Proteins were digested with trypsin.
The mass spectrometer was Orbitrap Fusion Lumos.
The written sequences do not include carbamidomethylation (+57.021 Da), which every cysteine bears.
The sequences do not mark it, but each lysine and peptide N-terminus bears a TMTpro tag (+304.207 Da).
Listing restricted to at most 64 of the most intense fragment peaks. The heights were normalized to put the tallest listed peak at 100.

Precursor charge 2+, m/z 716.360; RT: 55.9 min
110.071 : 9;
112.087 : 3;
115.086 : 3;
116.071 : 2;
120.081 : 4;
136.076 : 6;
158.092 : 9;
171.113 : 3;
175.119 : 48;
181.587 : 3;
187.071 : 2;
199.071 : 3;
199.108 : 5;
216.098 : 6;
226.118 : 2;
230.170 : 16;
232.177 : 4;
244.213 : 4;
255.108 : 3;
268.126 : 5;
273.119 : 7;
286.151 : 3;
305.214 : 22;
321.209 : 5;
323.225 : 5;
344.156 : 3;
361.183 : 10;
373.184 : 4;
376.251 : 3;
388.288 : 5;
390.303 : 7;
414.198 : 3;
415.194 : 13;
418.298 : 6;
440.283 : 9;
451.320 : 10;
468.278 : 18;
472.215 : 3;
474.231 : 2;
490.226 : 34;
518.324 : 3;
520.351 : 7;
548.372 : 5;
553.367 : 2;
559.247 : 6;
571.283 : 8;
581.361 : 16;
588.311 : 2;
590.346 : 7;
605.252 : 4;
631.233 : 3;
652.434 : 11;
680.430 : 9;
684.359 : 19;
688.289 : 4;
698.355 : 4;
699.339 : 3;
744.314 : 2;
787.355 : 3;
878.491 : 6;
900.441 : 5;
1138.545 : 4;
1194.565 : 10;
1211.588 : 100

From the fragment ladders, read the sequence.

For precursor m/z 716.360 and charge 2+: neutral mass 1430.705 Da.

y series, reading in from the C-terminus, initial value water plus a proton (19.018):
y1 175.119: +156.101 = R
y ion 361.183: +186.064 = perhaps W, or A + D, or E + G (order unknown)
y ion 490.226: +129.043 = E
y ion 605.252: +115.026 = D
Mass difference, last y ion to MH+: 826.46 = an unassigned stretch

b fragments, read from the N-terminus, starting with one proton (1.007):
b1 468.278: +467.271 = Y with the terminal +304.21
b2 581.361: +113.083 = L/I
b3 680.430: +99.069 = V

Between the cleavages of b 680.430 and y 605.252, by the precursor mass: 147.04 = M(+15.99)

Reading, N- to C-terminus: YLVM[+15.9949]DE<186.064>R (unresolved stretches are given as masses). Read L as L or I.

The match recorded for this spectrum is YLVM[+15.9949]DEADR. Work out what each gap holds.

AD weighs 186.064, for the gap of 186.064.
Peptide mass: 1430.704 Da (calculated).

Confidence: 99%
Explained peaks: imm. R-NH3 at 112.09; imm. Y at 136.08; y1-NH3 at 158.09; y1 at 175.12; y2-NH3 at 273.12; tag ion at 305.21; y3-NH3 at 344.16; y3 at 361.18; a1 at 440.28; b1 at 468.28; y4-H2O at 472.22; y4 at 490.23; a2 at 553.37; b2 at 581.36; y5 at 605.25; a3 at 652.43; b3 at 680.43; prec-CH4SO++ at 684.36; y6-CH4SO at 688.29; y7-CH4SO at 787.36; b5-CH4SO at 878.49; y8-CH4SO at 900.44